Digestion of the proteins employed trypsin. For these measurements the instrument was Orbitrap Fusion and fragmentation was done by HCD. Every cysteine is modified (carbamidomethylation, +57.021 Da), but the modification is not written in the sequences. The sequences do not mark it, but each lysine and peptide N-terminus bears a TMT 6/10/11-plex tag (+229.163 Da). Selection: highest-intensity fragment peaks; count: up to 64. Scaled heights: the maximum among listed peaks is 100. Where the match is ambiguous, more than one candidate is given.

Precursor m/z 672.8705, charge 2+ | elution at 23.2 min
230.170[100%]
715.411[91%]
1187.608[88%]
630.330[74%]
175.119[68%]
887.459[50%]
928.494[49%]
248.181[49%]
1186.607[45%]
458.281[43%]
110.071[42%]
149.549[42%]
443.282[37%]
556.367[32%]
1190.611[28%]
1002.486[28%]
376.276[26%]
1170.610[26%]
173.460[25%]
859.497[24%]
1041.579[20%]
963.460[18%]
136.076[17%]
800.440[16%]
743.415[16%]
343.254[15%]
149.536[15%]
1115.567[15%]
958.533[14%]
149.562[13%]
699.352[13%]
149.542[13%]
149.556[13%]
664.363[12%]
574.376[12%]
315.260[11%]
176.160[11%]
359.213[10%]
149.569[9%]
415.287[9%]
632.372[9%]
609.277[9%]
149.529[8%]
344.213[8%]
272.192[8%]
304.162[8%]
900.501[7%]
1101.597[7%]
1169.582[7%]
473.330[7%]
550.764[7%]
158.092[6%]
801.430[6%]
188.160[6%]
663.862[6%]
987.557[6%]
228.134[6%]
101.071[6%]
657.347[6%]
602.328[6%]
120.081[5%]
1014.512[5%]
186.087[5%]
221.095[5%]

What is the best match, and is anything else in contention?
LDGDLGQIER, 99%

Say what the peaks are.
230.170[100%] [tag ion]
715.411[91%] [y6]
1187.608[88%] [unassigned]
630.330[74%] [b4]
175.119[68%] [y1]
887.459[50%] [y8]
928.494[49%] [b7]
248.181[49%] [unassigned]
1186.607[45%] [unassigned]
458.281[43%] [b2]
110.071[42%] [unassigned]
149.549[42%] [unassigned]
443.282[37%] [unassigned]
556.367[32%] [unassigned]
1190.611[28%] [unassigned]
1002.486[28%] [y9]
376.276[26%] [unassigned]
1170.610[26%] [unassigned]
173.460[25%] [unassigned]
859.497[24%] [unassigned]
1041.579[20%] [b8]
963.460[18%] [unassigned]
136.076[17%] [unassigned]
800.440[16%] [b6]
743.415[16%] [b5]
343.254[15%] [b1]
149.536[15%] [unassigned]
1115.567[15%] [unassigned]
958.533[14%] [unassigned]
149.562[13%] [unassigned]
699.352[13%] [unassigned]
149.542[13%] [unassigned]
149.556[13%] [unassigned]
664.363[12%] [p-NH3(2+)]
574.376[12%] [unassigned]
315.260[11%] [a1]
176.160[11%] [unassigned]
359.213[10%] [unassigned]
149.569[9%] [unassigned]
415.287[9%] [unassigned]
632.372[9%] [unassigned]
609.277[9%] [unassigned]
149.529[8%] [unassigned]
344.213[8%] [unassigned]
272.192[8%] [unassigned]
304.162[8%] [y2]
900.501[7%] [a7]
1101.597[7%] [unassigned]
1169.582[7%] [unassigned]
473.330[7%] [unassigned]
550.764[7%] [unassigned]
158.092[6%] [y1-NH3]
801.430[6%] [unassigned]
188.160[6%] [unassigned]
663.862[6%] [p-H2O(2+)]
987.557[6%] [unassigned]
228.134[6%] [unassigned]
101.071[6%] [immonium Q]
657.347[6%] [unassigned]
602.328[6%] [y5]
120.081[5%] [unassigned]
1014.512[5%] [unassigned]
186.087[5%] [unassigned]
221.095[5%] [unassigned]